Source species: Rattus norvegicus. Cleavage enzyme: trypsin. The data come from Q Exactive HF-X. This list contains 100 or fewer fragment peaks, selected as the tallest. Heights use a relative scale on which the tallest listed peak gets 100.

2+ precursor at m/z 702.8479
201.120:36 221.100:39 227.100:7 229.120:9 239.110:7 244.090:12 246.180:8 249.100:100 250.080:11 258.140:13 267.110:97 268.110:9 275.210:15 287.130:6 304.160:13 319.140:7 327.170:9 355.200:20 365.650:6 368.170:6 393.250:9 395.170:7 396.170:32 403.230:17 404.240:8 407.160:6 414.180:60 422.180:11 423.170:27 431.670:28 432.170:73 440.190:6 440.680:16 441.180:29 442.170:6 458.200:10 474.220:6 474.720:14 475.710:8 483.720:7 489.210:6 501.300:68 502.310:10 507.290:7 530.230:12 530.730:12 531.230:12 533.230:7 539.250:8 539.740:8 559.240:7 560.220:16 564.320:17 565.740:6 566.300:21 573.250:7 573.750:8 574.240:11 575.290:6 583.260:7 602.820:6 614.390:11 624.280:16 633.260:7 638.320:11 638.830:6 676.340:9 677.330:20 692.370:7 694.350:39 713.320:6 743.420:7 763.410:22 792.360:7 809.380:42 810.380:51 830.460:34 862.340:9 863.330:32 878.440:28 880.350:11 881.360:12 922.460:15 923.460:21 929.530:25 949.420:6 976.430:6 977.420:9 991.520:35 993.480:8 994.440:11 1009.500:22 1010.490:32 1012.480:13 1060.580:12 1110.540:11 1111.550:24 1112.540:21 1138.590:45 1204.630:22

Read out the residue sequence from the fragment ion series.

The uncharged mass of the precursor at m/z 702.8479 (2+) is 1403.681 Da.

y-ion ladder, read starting at the C-terminus, from H2O plus a proton (19.018):
y2 246.180: +227.162 = a gap (could be K + V, in either order)
y3 393.250: +147.070 = F
y4 507.290: +114.040 = N
y5 564.320: +57.030 = G
y6 692.370: +128.050 = Q
y7 763.410: +71.040 = A
y8 878.440: +115.030 = D
y9 991.520: +113.080 = L/I
y10 1138.590: +147.070 = F
Beyond the last y ion, up to the whole peptide (MH+): 266.10 = a gap (could be E + H, in either order)

b fragments, read from the N-terminus, starting with one proton (1.007):
b2 267.110: +266.103 = a gap (could be E + H, in either order)
b3 414.180: +147.070 = F
b 713.320: +299.140 = unidentified residues

Partial sequence: [266.103 Da]FLDAQGNF[227.162 Da]. Each L may be isoleucine.

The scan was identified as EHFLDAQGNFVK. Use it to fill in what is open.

Gap 266.103 -> EH (266.102)
Gap 227.162 -> VK (227.163)
The peptide's calculated mass is 1403.683 Da.

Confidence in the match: very strong
Assignments:
249.100 b2-H2O
267.110 b2
414.180 b3
1138.590 y10
991.520 y9
396.170 b3-H2O
878.440 y8
763.410 y7
564.320 y5
624.280 b5-H2O
638.320 y11^2+
994.440 b9-H2O
393.250 y3
246.180 y2
692.370 y6
239.110 a2
507.290 y4
319.140 int(GNF)
713.320 b6